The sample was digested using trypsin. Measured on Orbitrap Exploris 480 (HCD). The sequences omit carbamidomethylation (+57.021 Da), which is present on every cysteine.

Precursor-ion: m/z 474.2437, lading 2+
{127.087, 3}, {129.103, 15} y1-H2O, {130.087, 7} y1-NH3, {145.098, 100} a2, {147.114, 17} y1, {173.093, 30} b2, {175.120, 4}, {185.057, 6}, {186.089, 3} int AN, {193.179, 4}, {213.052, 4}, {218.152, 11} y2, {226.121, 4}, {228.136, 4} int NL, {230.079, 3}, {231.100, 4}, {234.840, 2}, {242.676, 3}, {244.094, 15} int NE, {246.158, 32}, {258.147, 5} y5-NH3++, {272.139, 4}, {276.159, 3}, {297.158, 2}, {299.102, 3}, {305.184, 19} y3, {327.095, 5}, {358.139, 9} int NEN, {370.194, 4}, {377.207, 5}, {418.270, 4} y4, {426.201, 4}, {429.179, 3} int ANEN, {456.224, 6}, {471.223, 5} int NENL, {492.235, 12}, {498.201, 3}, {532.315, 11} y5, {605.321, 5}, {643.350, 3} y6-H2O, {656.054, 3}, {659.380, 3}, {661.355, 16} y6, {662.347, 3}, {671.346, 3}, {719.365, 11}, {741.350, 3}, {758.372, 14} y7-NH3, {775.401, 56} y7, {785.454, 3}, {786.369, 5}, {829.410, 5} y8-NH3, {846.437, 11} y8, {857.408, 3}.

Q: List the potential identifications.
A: TANENLSAK [99%]

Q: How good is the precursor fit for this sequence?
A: A theoretical m/z of 474.2433 puts the error at +0.9 ppm.

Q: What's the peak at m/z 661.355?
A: For m/z 661.355, the assignment is y6: the last 6 residues (ENLSAK), charge 1+.